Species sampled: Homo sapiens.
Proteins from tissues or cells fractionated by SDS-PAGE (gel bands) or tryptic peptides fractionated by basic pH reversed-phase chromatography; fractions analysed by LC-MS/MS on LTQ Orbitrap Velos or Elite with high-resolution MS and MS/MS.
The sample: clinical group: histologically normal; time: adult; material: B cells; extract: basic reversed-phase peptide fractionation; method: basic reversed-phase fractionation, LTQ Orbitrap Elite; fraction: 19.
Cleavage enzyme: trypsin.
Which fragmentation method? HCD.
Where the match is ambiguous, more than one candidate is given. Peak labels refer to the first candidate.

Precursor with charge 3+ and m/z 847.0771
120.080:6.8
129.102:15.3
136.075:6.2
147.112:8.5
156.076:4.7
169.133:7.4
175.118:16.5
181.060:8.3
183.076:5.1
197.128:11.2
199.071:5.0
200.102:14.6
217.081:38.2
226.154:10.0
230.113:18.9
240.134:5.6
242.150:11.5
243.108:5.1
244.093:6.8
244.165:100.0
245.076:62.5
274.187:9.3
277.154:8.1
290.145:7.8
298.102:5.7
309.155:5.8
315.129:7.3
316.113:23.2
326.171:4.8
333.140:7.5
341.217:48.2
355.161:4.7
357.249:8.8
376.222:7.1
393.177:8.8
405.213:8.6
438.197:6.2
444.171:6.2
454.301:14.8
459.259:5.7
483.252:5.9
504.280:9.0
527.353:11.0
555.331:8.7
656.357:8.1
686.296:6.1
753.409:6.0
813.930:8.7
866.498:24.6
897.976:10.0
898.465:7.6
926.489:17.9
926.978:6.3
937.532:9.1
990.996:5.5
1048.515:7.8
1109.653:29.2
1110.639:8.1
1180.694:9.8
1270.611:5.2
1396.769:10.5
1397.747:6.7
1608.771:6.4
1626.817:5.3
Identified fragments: [(147.11, "y1 +K"), (244.17, "y2 +P"), (357.25, "y3 +L"), (527.35, "y5 +GL"), (1109.65, "y10"), (555.33, "y10++"), (1180.69, "y11 +A"), (1396.77, "y13 +SE"), (813.93, "y15++ +TE"), (897.98, "y17++ +PA"), (926.49, "y18++ +G"), (245.08, "b2 +DE"), (316.11, "b3 +A"), (444.17, "b4 +Q"), (129.10, "y1-H2O"), (226.15, "y2-H2O"), (753.41, "y7-H2O"), (298.10, "b3-H2O"), (217.08, "a2"), (200.10, "internal AQ"), (243.11, "internal QN"), (244.09, "internal NE"), (355.16, "internal EGPA")]
Proposed peptide: DEAQNEGPATESEAPLKEDGLLPK as its M+1 isotope [0.50]; alternatively DEAQN[Deamidated]EGPATESEAPLKEDGLLPK [0.40]
Source protein: Cell cycle and apoptosis regulator protein 2 (CCAR2, Q8N163) | Position in protein: 600-623 | Observed mass: 2538.209 Da (M+1 peak)